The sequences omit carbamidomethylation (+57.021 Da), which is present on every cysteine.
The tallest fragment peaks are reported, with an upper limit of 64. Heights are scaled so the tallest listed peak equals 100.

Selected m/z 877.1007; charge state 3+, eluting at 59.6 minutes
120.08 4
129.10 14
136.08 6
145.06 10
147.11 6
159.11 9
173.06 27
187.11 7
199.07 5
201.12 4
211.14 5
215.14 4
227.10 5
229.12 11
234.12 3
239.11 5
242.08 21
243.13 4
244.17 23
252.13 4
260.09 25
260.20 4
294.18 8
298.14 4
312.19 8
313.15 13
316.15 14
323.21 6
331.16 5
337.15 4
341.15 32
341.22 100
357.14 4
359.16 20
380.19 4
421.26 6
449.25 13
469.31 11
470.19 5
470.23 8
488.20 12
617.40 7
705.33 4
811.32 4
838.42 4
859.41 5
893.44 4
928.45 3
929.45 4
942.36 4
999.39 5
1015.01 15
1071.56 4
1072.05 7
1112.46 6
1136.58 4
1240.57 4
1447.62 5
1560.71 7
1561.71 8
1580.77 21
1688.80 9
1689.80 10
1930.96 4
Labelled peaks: 147.11 = y1 +K, 244.17 = y2 +P, 341.22 = y3 +P, 469.31 = y4 +K, 1580.77 = y13, 1015.01 = y17^2, 1071.56 = y18^2 +L, 173.06 = b1 +(carb)-E, 260.09 = b2 +S, 359.16 = b3 +V, 488.20 = b4 +E, 129.10 = y1-H2O, 323.21 = y3-H2O, 242.08 = b2-H2O, 341.15 = b3-H2O, 470.19 = b4-H2O, 145.06 = a1, 331.16 = a3, 159.11 = int(SV-CO), 187.11 = int(SV), 201.12 = int(VE-CO), 211.14 = int(LP), 215.14 = int(LT), 227.10 = int(PE), 229.12 = int(VE), 239.11 = int(TH), 243.13 = int(EL), 294.18 = int(PLT-H2O), 298.14 = int(SVE-H2O), 312.19 = int(PLT), 316.15 = int(SVE), 449.25 = int(PLTH), 136.08 = imm(Y)
Putative peptide: (carb)-ESVELPLTHPEYYEEMGIKPPK
Reliability: 0.99
Formula: C119H181N27O38S
Error: +0.8 ppm
Matched intensity: 74%
Bond coverage: 10 of 21
From protein: 26S proteasome regulatory subunit 4 (PSMC1, P62191)
Taxon: Homo sapiens
Neutral mass: 2628.280 Da
Residues whose order the peaks leave open: P6-H9, P10-I18

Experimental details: Organism: Homo sapiens. Sample conditions: clinical group: histologically normal; time: adult; material: monocytes; extract: basic reversed-phase peptide fractionation; method: basic reversed-phase fractionation, LTQ Orbitrap Elite; fraction: 11. Proteins were subjected to digestion with trypsin. Ions fragmented via HCD.